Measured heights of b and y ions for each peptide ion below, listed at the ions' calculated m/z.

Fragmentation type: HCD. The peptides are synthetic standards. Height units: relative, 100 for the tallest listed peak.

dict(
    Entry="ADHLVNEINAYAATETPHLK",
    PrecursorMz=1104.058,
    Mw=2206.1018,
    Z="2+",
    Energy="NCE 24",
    mzs=[260.197, 324.130, 397.256, 437.214, 494.309, 536.283, 595.356, 650.326, 724.399, 779.368, 825.446, 892.452, 896.484, 942.497, 967.521, 974.463, 1006.495, 1011.026, 1031.005, 1068.540, 1077.532, 1130.584, 1201.621, 1240.596, 1311.633, 1315.664, 1382.670, 1428.748, 1483.718, 1557.791, 1612.760, 1671.834, 1713.808, 1770.902, 1883.986],
    intensities=[5, 59, 5, 92, 83, 100, 38, 25, 17, 57, 33, 69, 39, 12, 58, 23, 30, 100, 37, 5, 42, 50, 31, 33, 21, 74, 20, 40, 8, 22, 15, 74, 28, 41, 10],
    label=["y2", "b3", "y3", "b4", "y4", "b5", "y5", "b6", "y6", "b7", "y7", "b8", "y8", "y17^2", "y9", "b18^2", "b9", "y18^2", "b19^2", "y19^2", "b10", "y10", "y11", "b11", "b12", "y12", "b13", "y13", "b14", "y14", "b15", "y15", "b16", "y16", "y17"]
)

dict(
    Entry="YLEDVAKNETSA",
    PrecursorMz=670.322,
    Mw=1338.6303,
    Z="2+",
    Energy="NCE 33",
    mzs=[177.087, 277.155, 278.135, 406.197, 521.220, 531.759, 582.283, 620.293, 649.315, 691.330, 720.352, 819.421, 933.468, 934.448, 1062.510, 1063.490, 1163.558, 1176.574],
    intensities=[59, 100, 7, 15, 24, 2, 1, 6, 27, 4, 35, 13, 3, 17, 7, 29, 3, 3],
    label=["y2", "b2", "y3", "b3", "y5", "b9^2", "b10^2", "b5", "y6", "b6", "y7", "y8", "b8", "y9", "b9", "y10", "b10", "y11"]
)

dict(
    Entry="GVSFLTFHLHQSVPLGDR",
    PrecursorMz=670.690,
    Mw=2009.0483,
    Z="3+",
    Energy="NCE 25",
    mzs=[157.097, 175.119, 244.129, 279.156, 391.198, 504.765, 557.304, 561.307, 629.836, 634.333, 656.373, 677.849, 703.370, 727.383, 743.405, 753.894, 810.436, 871.463, 883.970, 918.476, 927.487, 1008.522, 1139.600],
    intensities=[25, 11, 12, 5, 5, 4, 52, 4, 13, 15, 5, 13, 20, 14, 10, 73, 61, 12, 21, 5, 100, 11, 4],
    label=["b2", "y1", "b3", "y5^2", "b4", "y9^2", "y5", "y10^2", "y11^2", "b11^2", "y6", "b12^2", "y12^2", "b13^2", "y7", "y13^2", "y14^2", "y8", "y15^2", "b17^2", "y16^2", "y9", "b10"]
)

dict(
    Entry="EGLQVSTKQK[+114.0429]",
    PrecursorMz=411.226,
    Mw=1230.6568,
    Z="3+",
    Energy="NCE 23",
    mzs=[187.071, 259.158, 261.156, 309.682, 353.198, 389.214, 402.732, 428.214, 466.762, 517.309, 523.304, 527.282, 614.314, 618.357, 705.389, 804.457],
    intensities=[9, 5, 16, 17, 100, 10, 54, 11, 15, 29, 5, 9, 13, 38, 42, 5],
    label=["b2", "y3^2", "y1", "y4^2", "y5^2", "y2", "y6^2", "b4", "y7^2", "y3", "y8^2", "b5", "b6", "y4", "y5", "y6"]
)

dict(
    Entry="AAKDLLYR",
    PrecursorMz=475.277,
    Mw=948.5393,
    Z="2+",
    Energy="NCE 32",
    mzs=[143.081, 175.119, 271.176, 338.182, 386.203, 404.240, 439.758, 451.266, 499.287, 564.350, 612.372, 679.377, 807.472, 878.509],
    intensities=[7, 16, 2, 9, 8, 27, 13, 18, 2, 42, 2, 100, 27, 4],
    label=["b2", "y1", "b3", "y2", "b4", "y6^2", "y7^2", "y3", "b5", "y4", "b6", "y5", "y6", "y7"]
)

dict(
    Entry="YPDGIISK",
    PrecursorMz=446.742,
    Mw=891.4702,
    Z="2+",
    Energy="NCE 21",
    mzs=[147.113, 234.145, 261.123, 347.229, 365.211, 376.150, 517.334, 546.256, 632.361, 659.340, 729.414, 746.372],
    intensities=[3, 5, 10, 3, 100, 2, 7, 2, 35, 3, 61, 2],
    label=["y1", "y2", "b2", "y3", "y7^2", "b3", "y5", "b5", "y6", "b6", "y7", "b7"]
)

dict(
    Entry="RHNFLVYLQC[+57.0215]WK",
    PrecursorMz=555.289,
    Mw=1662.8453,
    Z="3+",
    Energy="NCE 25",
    mzs=[147.113, 204.609, 278.143, 294.167, 311.144, 333.192, 334.685, 367.686, 384.219, 408.210, 449.218, 465.751, 493.223, 498.752, 522.293, 555.279, 586.322, 621.281, 666.338, 668.363, 734.365, 759.377, 767.431, 897.429, 930.494, 996.497, 1043.578, 1109.581],
    intensities=[5, 4, 84, 3, 2, 6, 94, 8, 55, 9, 28, 29, 19, 7, 6, 93, 2, 50, 2, 77, 56, 1, 62, 100, 16, 44, 2, 5],
    label=["y1", "b3^2", "b4^2", "b2", "y4^2", "y2", "b5^2", "y5^2", "b6^2", "b3", "y6^2", "b7^2", "y3", "y7^2", "b8^2", "b4", "b9^2", "y4", "b10^2", "b5", "y5", "b11^2", "b6", "y6", "b7", "y7", "b8", "y8"]
)